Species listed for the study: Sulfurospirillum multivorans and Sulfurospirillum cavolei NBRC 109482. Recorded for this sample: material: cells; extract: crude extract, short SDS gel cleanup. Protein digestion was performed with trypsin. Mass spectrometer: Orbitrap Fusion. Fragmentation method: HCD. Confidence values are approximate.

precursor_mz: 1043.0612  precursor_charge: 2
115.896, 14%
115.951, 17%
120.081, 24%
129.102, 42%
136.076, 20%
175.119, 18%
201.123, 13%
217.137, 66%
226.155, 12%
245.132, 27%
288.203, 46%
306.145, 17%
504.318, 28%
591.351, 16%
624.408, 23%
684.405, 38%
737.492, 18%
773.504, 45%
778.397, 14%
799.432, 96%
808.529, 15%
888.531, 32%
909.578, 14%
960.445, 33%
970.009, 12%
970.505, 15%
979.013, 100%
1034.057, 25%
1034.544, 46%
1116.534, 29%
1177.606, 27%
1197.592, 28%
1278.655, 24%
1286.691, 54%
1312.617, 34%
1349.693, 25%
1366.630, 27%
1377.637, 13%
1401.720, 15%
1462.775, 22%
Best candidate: RLVLSDDWPDDLFPLRK, 0.90
Elemental formula: C96H149N25O27 | Error: +1.1 ppm | Cleavages seen: 5 of 16 | Organism: Sulfurospirillum multivorans | Neutral mass: 2084.108 Da | Residues whose order the peaks leave open: R1-D6, W8-D10, L12-R16
Fragment assignments: 120.081 = immonium F; 129.102 = y1-18; 684.405 = b6; 773.504 = y6; 799.432 = b7; 888.531 = y7; 970.009 = b16^2+; 970.505 = b16^2+ 13C; 1034.057 = parent-18^2+; 1034.544 = parent-17^2+; 1197.592 = b10; 1286.691 = y10; 1312.617 = b11; 1401.720 = y11